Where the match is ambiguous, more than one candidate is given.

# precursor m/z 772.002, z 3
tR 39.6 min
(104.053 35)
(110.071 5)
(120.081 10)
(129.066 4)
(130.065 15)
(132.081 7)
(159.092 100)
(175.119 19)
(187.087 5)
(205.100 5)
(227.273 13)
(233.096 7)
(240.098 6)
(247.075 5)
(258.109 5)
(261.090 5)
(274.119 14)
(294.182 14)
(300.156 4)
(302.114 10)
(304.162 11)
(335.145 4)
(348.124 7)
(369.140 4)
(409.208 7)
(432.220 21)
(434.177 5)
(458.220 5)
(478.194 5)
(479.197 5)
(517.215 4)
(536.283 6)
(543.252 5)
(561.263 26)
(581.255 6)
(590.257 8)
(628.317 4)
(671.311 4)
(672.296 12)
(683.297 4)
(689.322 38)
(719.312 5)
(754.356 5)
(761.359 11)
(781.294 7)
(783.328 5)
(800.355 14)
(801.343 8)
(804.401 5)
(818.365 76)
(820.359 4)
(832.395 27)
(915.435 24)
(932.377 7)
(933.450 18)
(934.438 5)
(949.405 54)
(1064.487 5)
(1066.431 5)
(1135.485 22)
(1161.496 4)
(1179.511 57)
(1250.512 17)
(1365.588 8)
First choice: IGEVHD[-18.0106]GAATMDWMEQEQER
Match probability: 85%
Lower-ranked matches: other, 15%
PTMs: dehydration on D6
Elemental formula: C96H144N28O35S2
Bonds covered: 14 of 19
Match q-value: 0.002
Ions assigned:
Imm-M 104.053
Imm-H 110.071
internal GA 129.066
Imm-W 159.092
y1 175.119
internal TM-CO 205.100
internal TM 233.096
internal EQ-H2O 240.098
internal MD 247.075
internal EQ 258.109
internal ME 261.090
internal DW-CO 274.119
b3 300.156
internal DW 302.114
y2 304.162
internal TMD 348.124
y3 432.220
b10-H2O++ 458.220
b5 536.283
y4-H2O 543.252
y4 561.263
b12-H2O++ 581.255
b12++ 590.257
y5-H2O 671.311
y5-NH3 672.296
b13++ 683.297
y5 689.322
b8 761.359
y6-H2O 800.355
y6-NH3 801.343
a9 804.401
y6 818.365
b9 832.395
b10-H2O 915.435
y7-NH3 932.377
b10 933.450
y7 949.405
b11 1064.487
y8 1135.485
b12-H2O 1161.496
b12 1179.511
y9 1250.512
b13 1365.588

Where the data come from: Cleaved with trypsin. The fragmentation method was HCD.